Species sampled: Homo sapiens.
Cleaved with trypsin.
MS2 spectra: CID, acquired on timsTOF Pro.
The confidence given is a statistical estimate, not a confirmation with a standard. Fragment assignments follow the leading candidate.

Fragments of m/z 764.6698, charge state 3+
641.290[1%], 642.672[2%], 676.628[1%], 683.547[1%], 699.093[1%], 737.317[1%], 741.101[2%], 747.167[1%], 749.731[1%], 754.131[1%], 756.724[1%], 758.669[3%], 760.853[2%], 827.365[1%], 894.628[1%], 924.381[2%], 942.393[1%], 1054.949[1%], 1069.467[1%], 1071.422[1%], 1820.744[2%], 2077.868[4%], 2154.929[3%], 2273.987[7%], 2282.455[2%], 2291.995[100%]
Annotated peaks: y_6 = 641.290, y_10 = 1071.422, y_16 = 1820.744, y_18 = 2077.868, precursor-H2O+++ = 758.669, precursor = 2291.995
Interpretation: LTWASHEKMHEGDEGPGHHH
Probability correct: 0.90
Molecular formula: C98H138N32O31S; Theoretical neutral mass: 2290.9926 Da; Taxon: Homo sapiens; Precursor neutral mass: 2290.988 Da; Peptide ends: one end was not made by the enzyme; Order not fixed by the main ion series: L1-T2, W3-A4, S5-H10, E11-E14, G15-H20